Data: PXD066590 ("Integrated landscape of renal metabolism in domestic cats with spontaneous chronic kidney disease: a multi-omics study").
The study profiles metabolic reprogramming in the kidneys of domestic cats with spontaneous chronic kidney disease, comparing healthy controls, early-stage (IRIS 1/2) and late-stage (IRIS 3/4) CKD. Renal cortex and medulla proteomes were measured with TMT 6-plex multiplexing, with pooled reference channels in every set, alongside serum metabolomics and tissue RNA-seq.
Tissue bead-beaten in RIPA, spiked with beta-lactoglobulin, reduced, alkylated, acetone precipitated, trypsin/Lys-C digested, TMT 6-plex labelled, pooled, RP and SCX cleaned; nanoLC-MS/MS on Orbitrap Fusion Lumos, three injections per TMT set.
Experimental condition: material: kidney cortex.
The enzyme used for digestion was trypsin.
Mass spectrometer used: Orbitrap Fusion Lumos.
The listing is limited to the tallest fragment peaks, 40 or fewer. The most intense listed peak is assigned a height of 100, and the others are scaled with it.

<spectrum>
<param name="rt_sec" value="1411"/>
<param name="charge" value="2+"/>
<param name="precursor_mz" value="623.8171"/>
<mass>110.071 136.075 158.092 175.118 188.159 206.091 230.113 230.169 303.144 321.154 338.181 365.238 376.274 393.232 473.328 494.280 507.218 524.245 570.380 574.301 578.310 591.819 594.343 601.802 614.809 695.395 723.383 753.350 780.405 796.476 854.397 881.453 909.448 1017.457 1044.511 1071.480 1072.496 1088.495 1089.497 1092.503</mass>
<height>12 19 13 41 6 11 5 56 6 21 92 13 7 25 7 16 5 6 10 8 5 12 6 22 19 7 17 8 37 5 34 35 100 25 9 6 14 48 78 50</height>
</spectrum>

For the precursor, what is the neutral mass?
Mass (neutral) 1245.620 Da, computed as (m/z − 1.00728) × 2.

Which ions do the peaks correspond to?
175.118 is y1 +R, 338.181 is y2 +Y, 524.245 is y4 +GE, 753.350 is y6 +QT, 854.397 is y7 +T, 393.232 is b1 +(+229.16)-Y, 494.280 is b2 +T, 723.383 is b4 +QT, 780.405 is b5 +G, 909.448 is b6 +E, 158.092 is y1-NH3, 321.154 is y2-NH3, 507.218 is y4-NH3, 365.238 is a1, 594.343 is a3, 881.453 is a6, 614.809 is precursor-H2O++, 230.113 is int TQ, 136.075 is imm. Y, 230.169 is tag ion

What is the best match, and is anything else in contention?
(+229.16)-YTQTGEYR, 0.99

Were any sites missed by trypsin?
No missed cleavages.